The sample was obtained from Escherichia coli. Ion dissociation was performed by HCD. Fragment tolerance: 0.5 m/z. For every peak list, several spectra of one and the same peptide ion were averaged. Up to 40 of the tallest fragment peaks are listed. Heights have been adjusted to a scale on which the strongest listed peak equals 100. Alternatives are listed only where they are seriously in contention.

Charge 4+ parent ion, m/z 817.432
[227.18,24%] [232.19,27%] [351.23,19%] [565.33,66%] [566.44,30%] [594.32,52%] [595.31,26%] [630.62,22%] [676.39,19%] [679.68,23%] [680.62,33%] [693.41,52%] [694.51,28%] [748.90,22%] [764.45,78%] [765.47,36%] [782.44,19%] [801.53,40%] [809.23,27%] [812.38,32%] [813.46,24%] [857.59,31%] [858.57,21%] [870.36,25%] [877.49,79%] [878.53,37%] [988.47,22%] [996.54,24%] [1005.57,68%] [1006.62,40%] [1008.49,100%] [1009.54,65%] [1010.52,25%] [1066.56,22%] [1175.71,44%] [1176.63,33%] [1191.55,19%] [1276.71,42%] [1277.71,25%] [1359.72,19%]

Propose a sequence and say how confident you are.
ILDAMMHPVPPGVAGDLYLTGIQLAQGYLGR
Match confidence: 0.99
Other candidates: n/a

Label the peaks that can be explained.
y(2) at 232.19, y(5) at 565.33, y(6) at 693.41, y(7) at 764.45, y(8) at 877.49, y(9) at 1005.57, y(11) at 1175.71, y(12) at 1276.71, b(2) at 227.18, b(7) at 812.38, b(9) at 1008.49, b(12)(2+) at 630.62, b(13)(2+) at 679.68, b(16)(2+) at 801.53, y(6)-NH3 at 676.39, y(9)-NH3 at 988.47, y(5) isotope at 566.44, y(6) isotope at 694.51, y(7) isotope at 765.47, y(8) isotope at 878.53, y(9) isotope at 1006.62, b(9) isotope at 1009.54, y(11) isotope at 1176.63, y(12) isotope at 1277.71

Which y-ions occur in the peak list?
y2, y5, y6, y7, y8, y9, y11 and y12.

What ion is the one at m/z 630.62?
m/z 630.62: b(12)(2+), the first 12 residues (ILDAMMHPVPPG), charge 2+.

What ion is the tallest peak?
The signal at m/z 1008.49 corresponds to b(9), namely the first 9 residues (ILDAMMHPV), charge 1+.